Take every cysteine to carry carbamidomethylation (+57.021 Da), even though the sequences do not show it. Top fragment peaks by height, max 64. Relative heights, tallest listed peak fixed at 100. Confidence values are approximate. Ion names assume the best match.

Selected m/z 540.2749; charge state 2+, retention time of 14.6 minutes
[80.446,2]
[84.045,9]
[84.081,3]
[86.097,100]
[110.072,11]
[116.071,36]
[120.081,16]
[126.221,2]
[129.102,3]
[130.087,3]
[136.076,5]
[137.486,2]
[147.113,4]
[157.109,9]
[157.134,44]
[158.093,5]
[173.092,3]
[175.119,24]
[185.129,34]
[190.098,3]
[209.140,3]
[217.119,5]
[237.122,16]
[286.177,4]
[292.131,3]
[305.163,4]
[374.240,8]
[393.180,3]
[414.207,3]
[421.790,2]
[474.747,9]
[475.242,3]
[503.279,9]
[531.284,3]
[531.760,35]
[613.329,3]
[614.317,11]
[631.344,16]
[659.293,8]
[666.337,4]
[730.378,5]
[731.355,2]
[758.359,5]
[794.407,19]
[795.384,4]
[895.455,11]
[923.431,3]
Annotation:
84.045 Imm-E-H2O
120.081 Imm-F
157.109 y1-H2O
158.093 y1-NH3
175.119 y1
305.163 y2-NH3
414.207 b3
531.760 precursor-NH3²⁺
659.293 b5
666.337 y5
758.359 b6
795.384 y6
923.431 y7
What it could be:
* RQEMNVFR | 99%
Molecular formula: C45H74N16O13S; Intensity explained: 25%; Bonds covered: 6 of 7; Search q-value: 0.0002; Residues the ladder does not order: M4-N5
Likely also present: IATYQENLK/2 at m/z 540.29, with y1 147.113, b2 185.129, b3 286.177, y3 374.240, y4 503.279, y6 794.407, y7 895.455

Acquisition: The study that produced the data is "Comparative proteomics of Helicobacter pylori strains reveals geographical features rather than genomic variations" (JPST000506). Experimental condition: organism: Helicobacter pylori. enzyme=trypsin.